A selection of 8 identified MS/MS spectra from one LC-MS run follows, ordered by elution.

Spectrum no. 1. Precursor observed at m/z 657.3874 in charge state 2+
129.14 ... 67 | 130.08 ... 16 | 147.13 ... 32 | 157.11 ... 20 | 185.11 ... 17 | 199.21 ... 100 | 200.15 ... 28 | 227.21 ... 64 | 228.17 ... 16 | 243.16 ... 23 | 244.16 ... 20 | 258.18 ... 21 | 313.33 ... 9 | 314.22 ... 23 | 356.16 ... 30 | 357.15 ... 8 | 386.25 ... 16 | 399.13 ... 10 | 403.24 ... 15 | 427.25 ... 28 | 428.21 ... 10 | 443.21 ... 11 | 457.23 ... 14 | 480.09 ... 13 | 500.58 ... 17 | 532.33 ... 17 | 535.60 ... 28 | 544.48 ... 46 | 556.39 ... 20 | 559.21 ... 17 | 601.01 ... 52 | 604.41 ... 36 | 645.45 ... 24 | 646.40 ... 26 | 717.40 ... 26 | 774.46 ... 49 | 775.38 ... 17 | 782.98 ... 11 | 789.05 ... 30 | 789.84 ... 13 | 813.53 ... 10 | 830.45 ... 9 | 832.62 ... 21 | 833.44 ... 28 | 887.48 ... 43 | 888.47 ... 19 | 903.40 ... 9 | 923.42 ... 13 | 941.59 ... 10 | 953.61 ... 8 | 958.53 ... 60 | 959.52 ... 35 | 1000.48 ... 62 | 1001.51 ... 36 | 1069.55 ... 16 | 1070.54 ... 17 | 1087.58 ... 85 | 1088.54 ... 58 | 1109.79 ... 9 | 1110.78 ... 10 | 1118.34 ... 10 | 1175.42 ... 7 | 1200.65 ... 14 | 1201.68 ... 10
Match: ILEALEIEKQK
Confidence in the match: confident, 99%
Other contenders: none in contention
Calculated monoisotopic mass: 1312.7602 Da
Precursor error: +0.0 ppm
From protein: Kinesin-like protein KIF14 (Kif14, L0N7N1)
Protein positions: 1086-1096
Measured neutral mass: 1312.760 Da
Interpreted peaks:
ion	m/z
a2	199.21
y9	1087.58
y1-H2O	129.14
b2	227.21
y8	958.53
y9 13C	1088.54
y10^2	601.01
y6	774.46
y9^2	544.48
y7	887.48
y8 13C	959.52
y1	147.13
b3	356.16
b4	427.25
y5	645.45
y2-NH3	258.18
y7 13C	888.47
y4	532.33
y6 13C	775.38
y9-NH3	1070.54
y3-NH3	386.25
y9-H2O	1069.55
y3	403.24
y10	1200.65
y10 13C	1201.68
b4 13C	428.21
b3 13C	357.15

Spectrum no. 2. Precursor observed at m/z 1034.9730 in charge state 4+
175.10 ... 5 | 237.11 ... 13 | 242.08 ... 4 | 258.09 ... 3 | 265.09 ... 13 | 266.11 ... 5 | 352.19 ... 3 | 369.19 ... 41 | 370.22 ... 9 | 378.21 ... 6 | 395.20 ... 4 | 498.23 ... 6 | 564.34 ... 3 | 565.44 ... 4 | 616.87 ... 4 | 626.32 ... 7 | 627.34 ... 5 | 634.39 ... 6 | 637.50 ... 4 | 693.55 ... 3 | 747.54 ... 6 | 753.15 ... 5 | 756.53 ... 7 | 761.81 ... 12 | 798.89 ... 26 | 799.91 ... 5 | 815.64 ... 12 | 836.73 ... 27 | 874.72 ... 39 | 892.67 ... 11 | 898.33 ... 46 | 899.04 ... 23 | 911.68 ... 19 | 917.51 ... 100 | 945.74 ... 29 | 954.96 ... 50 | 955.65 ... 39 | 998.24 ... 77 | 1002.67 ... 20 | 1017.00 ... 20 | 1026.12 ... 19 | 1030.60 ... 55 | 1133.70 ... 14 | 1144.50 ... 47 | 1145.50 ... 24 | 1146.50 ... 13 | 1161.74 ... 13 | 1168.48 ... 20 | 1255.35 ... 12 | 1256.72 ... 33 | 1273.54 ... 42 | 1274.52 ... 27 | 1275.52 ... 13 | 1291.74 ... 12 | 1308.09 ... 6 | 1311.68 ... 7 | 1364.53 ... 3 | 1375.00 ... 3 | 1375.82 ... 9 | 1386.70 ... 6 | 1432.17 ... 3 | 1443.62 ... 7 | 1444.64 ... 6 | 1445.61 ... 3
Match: TYLQQHEETPASHEKEGYHQLNAGIEGCCSGIQEPPR
Confidence in the match: confident, 99%
Other contenders: none in contention
Calculated monoisotopic mass: 4135.8752 Da
Precursor error: -3.0 ppm
From protein: Protein Shroom2 (Shroom2, A2ALU4)
Protein positions: 539-575
Measured neutral mass: 4135.863 Da
Interpreted peaks:
ion	m/z
b24^3	917.51
b26^3	998.24
prec-H2O^4	1030.60
b16^2 or b25^3	954.96
b23^3	898.33
y3	369.19
b22^3	874.72
b21^3	836.73
b20^3	798.89
y32^3	1168.48
b27^3	1017.00
b19^2 or b31^3	1133.70
a2	237.11
b2	265.09
y35^3	1291.74
b13^2	761.81
y3 13C	370.22
y5	626.32
y4	498.23
b5	634.39
y24^2	1308.09
b3	378.21
y1	175.10
b12^2	693.55
b24^2	1375.00
y3-NH3	352.19

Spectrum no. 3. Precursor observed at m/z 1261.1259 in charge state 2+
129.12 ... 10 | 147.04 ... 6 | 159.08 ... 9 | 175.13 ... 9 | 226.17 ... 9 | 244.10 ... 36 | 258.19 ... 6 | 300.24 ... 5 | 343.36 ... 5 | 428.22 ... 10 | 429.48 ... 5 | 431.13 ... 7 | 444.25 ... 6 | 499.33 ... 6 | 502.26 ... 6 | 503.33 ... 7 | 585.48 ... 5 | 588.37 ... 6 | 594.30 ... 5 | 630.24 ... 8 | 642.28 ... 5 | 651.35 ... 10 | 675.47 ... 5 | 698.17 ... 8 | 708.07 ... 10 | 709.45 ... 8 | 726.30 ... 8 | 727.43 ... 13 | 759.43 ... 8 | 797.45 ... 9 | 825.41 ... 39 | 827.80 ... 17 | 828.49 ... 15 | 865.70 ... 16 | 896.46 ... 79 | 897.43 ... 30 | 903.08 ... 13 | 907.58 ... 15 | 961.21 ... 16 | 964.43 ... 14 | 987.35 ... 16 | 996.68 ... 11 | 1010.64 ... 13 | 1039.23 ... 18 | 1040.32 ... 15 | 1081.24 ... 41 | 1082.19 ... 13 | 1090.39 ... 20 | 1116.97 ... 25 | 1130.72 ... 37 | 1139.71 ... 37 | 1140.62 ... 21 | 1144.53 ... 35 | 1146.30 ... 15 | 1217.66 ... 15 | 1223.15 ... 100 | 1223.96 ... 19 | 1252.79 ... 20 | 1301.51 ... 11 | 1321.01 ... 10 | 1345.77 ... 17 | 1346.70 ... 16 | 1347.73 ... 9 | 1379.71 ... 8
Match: SSQQASHVAPKETFTYEWTVPK
Confidence in the match: confident, 99%
Other contenders: none in contention
Calculated monoisotopic mass: 2520.2285 Da
Precursor error: +3.5 ppm
From protein: Ceruloplasmin (Cp, G3X8Q5)
Protein positions: 496-517
Measured neutral mass: 2520.237 Da
Interpreted peaks:
ion	m/z
b9	896.46
b19-H2O^2	1081.24
b8	825.41
b20-H2O^2	1130.72
b20^2	1139.71
y2	244.10
b9 13C	897.43
y21^2	1217.66
y17^2	1010.64
y1-H2O	129.12
y2-H2O	226.17
a8	797.45
imm(W)	159.08
b2	175.13
b7-NH3	709.45
y5	630.24
b7	726.30
y6	759.43
b4	431.13
y4	444.25
b5	502.26
y3	343.36

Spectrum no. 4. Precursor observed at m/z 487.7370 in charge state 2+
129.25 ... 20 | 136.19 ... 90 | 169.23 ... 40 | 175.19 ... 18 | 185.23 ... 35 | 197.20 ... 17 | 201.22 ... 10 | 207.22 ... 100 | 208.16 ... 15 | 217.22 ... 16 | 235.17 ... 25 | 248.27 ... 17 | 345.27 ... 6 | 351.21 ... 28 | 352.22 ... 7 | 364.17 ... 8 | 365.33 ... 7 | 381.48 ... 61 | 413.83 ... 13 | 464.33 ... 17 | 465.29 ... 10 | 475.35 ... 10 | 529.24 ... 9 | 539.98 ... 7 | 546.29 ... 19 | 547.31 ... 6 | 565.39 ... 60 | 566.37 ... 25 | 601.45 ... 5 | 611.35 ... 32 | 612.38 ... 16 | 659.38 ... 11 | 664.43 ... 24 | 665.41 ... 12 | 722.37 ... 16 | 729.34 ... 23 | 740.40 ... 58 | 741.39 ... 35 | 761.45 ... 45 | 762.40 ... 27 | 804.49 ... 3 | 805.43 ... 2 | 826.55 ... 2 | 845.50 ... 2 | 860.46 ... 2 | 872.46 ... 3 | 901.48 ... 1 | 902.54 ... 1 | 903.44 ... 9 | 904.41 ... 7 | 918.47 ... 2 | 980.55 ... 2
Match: AYEFLCTK
Confidence in the match: confident, 99%
Other contenders: none in contention
Calculated monoisotopic mass: 973.4579 Da
Precursor error: +1.6 ppm
From protein: DnaJ heat shock protein family (Hsp40) member C13 (Dnajc13, D4AFX7)
Protein positions: 1354-1361
Measured neutral mass: 973.459 Da
Interpreted peaks:
ion	m/z
a2	207.22
imm(Y)	136.19
y6	740.40
y6 13C	741.39
y5	611.35
y3	351.21
b2	235.17
y4	464.33
y2	248.27
b2-H2O	217.22
y5 13C	612.38
y6-H2O	722.37
y7	903.44
b3	364.17
y3 13C	352.22

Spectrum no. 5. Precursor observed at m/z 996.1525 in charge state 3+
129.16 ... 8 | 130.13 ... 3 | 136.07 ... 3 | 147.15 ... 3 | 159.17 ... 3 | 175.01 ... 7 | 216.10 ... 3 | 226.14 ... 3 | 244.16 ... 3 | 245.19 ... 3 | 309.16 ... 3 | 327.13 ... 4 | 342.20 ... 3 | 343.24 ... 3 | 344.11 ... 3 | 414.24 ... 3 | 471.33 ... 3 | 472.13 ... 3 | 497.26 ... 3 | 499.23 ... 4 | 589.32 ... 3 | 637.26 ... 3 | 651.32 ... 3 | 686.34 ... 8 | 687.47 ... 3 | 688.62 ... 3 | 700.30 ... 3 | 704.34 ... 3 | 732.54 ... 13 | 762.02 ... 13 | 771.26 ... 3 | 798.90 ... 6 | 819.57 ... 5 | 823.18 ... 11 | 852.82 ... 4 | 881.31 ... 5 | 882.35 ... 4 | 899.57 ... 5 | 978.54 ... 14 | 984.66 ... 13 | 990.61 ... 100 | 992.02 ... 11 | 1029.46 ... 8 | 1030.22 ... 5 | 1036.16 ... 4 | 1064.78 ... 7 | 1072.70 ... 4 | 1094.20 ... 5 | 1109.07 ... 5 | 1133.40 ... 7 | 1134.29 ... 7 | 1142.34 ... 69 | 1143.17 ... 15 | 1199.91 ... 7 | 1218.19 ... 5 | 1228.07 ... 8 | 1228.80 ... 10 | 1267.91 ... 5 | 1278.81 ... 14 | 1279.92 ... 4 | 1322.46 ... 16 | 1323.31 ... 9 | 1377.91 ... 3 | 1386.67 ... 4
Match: QSQSTGDPQGLQDRPSCFIPRVPGNSSK
Confidence in the match: probable, 90%
Other contenders: none in contention
Calculated monoisotopic mass: 2985.4363 Da
Precursor error: -0.2 ppm
From protein: Protein Shroom2 (Shroom2, A2ALU4)
Protein positions: 257-284
Measured neutral mass: 2985.436 Da
Interpreted peaks:
ion	m/z
y21^2	1142.34
y25^2	1322.46
y24^2	1278.81
y21^3	762.02
y18-H2O^2	992.02
y15^2	823.18
y19^2	1029.46
y1-H2O	129.16
b7-H2O	686.34
y23^2	1228.07
b3-NH3	327.13
b3	344.11
b7-H2O 13C	687.47
b7	704.34
y1	147.15
y9^2	471.33

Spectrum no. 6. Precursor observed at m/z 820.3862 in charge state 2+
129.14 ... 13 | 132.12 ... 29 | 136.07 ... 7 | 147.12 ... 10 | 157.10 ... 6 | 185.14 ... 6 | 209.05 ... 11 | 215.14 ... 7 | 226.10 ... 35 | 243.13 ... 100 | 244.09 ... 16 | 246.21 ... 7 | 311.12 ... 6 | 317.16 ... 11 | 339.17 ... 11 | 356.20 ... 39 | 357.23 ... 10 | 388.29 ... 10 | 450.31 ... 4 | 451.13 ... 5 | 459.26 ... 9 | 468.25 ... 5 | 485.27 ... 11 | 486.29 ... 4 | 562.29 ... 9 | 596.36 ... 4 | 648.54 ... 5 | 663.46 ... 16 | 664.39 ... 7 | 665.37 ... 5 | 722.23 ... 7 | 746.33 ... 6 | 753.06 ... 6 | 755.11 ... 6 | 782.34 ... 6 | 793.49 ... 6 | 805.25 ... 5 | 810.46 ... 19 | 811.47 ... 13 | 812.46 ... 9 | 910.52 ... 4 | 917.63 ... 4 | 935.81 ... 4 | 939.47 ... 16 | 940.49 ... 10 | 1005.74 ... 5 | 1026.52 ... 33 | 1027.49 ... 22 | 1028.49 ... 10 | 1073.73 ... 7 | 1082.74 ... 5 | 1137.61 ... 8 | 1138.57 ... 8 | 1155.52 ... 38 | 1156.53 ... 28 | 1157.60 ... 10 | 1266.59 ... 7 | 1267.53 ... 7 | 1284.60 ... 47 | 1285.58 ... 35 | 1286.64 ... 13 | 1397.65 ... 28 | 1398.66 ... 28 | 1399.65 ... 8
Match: NQLEESEFTCAAAVK
Confidence in the match: confident, 99%
Other contenders: none in contention
Calculated monoisotopic mass: 1638.7559 Da
Precursor error: +1.2 ppm
From protein: Unconventional myosin-XVIIIa (Myo18a, Q9JMH9)
Protein positions: 1686-1700
Measured neutral mass: 1638.758 Da
Interpreted peaks:
ion	m/z
b2	243.13
y12	1284.60
b3	356.20
y11	1155.52
b2-NH3	226.10
y12 13C	1285.58
y10	1026.52
y13	1397.65
y13 13C	1398.66
y11 13C	1156.53
y10 13C	1027.49
y8	810.46
y7	663.46
y9	939.47
y1-H2O	129.14
b4	485.27
y3	317.16
b3-NH3	339.17
y1	147.12
y4	388.29
b3 13C	357.23
y9 13C	940.49
y6	562.29
y5	459.26
y11-H2O	1137.61
a2	215.14
y12-H2O	1266.59
y7 13C	664.39
y2	246.21
y8-NH3	793.49
b4-NH3	468.25
b4 13C	486.29
b5-H2O	596.36

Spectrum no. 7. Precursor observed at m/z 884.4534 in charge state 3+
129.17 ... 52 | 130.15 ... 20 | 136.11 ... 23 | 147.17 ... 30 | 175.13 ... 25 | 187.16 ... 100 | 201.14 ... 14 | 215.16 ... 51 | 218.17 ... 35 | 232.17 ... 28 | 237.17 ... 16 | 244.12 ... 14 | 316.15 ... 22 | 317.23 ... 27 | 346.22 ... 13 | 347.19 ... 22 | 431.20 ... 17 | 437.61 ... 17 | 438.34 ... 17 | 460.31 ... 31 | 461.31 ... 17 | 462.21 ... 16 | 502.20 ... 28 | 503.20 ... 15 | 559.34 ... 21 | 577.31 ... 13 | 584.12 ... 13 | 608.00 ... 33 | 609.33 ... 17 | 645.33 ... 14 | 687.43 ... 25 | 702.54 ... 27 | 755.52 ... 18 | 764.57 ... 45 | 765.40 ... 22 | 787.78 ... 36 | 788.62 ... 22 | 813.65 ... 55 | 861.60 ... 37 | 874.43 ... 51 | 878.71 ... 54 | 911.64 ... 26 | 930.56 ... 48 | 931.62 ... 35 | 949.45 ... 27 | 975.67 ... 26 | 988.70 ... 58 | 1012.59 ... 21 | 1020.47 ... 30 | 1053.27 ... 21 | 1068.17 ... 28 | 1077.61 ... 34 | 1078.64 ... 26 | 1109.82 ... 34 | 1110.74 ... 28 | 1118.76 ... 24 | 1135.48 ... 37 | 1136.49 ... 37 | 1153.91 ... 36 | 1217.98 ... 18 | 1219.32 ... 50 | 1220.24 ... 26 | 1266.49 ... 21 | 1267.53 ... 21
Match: TIMSDKFVTTPSEHFVEGQTVVAK
Confidence in the match: confident, 99%
Other contenders: none in contention
Calculated monoisotopic mass: 2650.3313 Da
Precursor error: +2.7 ppm
From protein: Protein RRP5 homolog (Pdcd11, Q6NS46)
Protein positions: 759-782
Measured neutral mass: 2650.338 Da
Interpreted peaks:
ion	m/z
a2	187.16
y18^2	988.70
prec-H2O^3	878.71
y1-H2O	129.17
b2	215.16
y22^2	1219.32
y9	930.56
y14^2	764.57
b15^2	861.60
y21^2	1153.91
b14^2	787.78
y2	218.17
y9 13C	931.62
y10	1077.61
y20^2 or b20-H2O^2	1109.82
b16^3 or y11^2	608.00
y1	147.17
b19^2	1068.17
y3	317.23
y7	702.54
b17^2	975.67
y10 13C	1078.64
b20^2	1118.76
b22^2	1217.98
y14-H2O^2	755.52
y2-NH3	201.14
y6	645.33
b3	346.22

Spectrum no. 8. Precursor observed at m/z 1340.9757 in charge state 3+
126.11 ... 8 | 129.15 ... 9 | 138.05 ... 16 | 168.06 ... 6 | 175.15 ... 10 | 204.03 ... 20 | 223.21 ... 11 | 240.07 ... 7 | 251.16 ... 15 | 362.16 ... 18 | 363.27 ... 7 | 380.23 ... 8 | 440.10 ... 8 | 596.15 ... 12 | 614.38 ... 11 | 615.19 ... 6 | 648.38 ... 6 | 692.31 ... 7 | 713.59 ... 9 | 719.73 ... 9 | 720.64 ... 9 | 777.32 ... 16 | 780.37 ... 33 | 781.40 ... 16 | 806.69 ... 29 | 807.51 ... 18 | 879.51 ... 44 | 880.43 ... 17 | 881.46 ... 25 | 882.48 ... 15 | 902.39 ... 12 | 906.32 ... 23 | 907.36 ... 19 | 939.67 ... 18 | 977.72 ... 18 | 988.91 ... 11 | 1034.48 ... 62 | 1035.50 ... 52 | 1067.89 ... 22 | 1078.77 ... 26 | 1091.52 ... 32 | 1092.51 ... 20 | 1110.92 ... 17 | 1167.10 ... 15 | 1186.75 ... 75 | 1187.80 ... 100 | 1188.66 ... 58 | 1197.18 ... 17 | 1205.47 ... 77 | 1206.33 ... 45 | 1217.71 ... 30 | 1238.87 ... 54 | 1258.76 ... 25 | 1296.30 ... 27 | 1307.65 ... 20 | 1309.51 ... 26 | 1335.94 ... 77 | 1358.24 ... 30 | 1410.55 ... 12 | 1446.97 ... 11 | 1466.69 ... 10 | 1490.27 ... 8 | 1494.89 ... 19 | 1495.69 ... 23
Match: HLESFYEKPPPGFIKEDETKPEDCIPDVPGNEHAR
Confidence in the match: probable, 90%
Other contenders: none in contention
Calculated monoisotopic mass: 4019.9000 Da
Precursor error: +1.3 ppm
From protein: Retinitis pigmentosa 9 protein homolog (rp9, P97762)
Protein positions: 39-73
Measured neutral mass: 4019.905 Da
Interpreted peaks:
ion	m/z
b8	1034.48
y8	879.51
y7	780.37
y10	1091.52
b7	906.32
y10 13C	1092.51
y12	1307.65
b3-H2O	362.16
b25^3	977.72
y17^2	939.67
y8 13C	880.43
b6	777.32
y7 13C	781.40
b2	251.16
b5	614.38
a2	223.21
y1	175.15
y8^2	440.10
b2^2	126.11
b3	380.23
b12^2	692.31
b3-H2O 13C	363.27

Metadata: The sample was obtained from Mus musculus. Conditions of this sample: strain: TX1072 female embryonic stem cell line or derived clone; material: embryonic stem cell nuclear extract; extract: anti-FLAG immunoprecipitation, on-bead digest. Protease: trypsin. Fragmentation: HCD; instrument: Orbitrap Fusion. Fragment tolerance: 0.5 m/z.